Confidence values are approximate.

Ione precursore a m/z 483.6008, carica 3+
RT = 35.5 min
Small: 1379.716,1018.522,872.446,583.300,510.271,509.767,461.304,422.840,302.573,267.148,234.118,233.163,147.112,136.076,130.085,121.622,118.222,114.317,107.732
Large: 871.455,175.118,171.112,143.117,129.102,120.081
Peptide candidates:
1. IGLFFGDTHSVKK	99%
Modifications: none; Theoretical neutral mass: 1447.7823 Da; Share of listed intensity explained: 66%; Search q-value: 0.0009; Protein: PCI domain-containing protein (ASPBRDRAFT_190948, A0A1L9V1I8); Residues: 179-191; Organism: Aspergillus brasiliensis; Order not fixed by the main ion series: I1-G2, G6-H9, S10-K12
Peaks accounted for: 147.112 (y1); 461.304 (y4); 871.455 (y8); 1018.522 (y9); 509.767 (y9 2+); 583.300 (y10 2+); 171.112 (b2); 129.102 (y1-H2O); 130.085 (y1-NH3); 143.117 (a2); 120.081 (imm(F)); 510.271 (y9 2+ 13C)

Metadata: The specimen is from Aspergillus brasiliensis CBS 101740. The sample: strain: CBS 101740; material: conidia; treatment: pulsed light; dose: 1.24 J/cm2. Proteins were proteolysed with trypsin. Acquired on Q Exactive HF.